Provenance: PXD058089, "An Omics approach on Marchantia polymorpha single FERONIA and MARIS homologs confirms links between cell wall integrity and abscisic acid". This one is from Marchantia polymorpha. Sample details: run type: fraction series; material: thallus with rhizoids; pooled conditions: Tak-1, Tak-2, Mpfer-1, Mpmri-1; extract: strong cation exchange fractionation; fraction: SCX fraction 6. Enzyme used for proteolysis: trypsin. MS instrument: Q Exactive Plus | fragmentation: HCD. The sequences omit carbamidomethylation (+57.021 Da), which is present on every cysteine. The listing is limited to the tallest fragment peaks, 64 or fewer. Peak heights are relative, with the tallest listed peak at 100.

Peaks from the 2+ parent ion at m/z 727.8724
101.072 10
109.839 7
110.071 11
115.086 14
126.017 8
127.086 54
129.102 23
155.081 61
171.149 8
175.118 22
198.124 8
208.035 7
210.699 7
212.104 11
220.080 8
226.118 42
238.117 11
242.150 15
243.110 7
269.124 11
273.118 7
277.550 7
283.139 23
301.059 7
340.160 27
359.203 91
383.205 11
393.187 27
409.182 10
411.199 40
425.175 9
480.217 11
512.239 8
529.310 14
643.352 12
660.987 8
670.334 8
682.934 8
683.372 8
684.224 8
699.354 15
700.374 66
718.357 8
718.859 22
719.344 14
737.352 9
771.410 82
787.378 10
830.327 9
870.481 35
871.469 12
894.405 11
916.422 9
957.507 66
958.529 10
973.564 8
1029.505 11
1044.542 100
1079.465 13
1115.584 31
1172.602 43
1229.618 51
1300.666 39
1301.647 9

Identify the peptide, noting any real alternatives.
{"GPAGGASSVAGNGLPSR": 0.99}

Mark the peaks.
127.09 [a2], 155.08 [b2], 175.12 [y1], 198.12 [a3], 226.12 [b3], 243.11 [int(AGN)], 273.12 [int(GGAS)], 283.14 [b4], 340.16 [b5], 359.20 [y3], 383.21 [a6], 393.19 [b6-H2O], 411.20 [b6], 480.22 [b7-H2O], 529.31 [y5], 643.35 [y6], 699.35 [y16++], 700.37 [y7], 718.86 [p-H2O++], 737.35 [b10-H2O], 771.41 [y8], 870.48 [y9], 957.51 [y10], 1044.54 [y11], 1115.58 [y12], 1172.60 [y13], 1229.62 [y14], 1300.67 [y15]

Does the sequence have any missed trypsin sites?
Missed cleavages: none.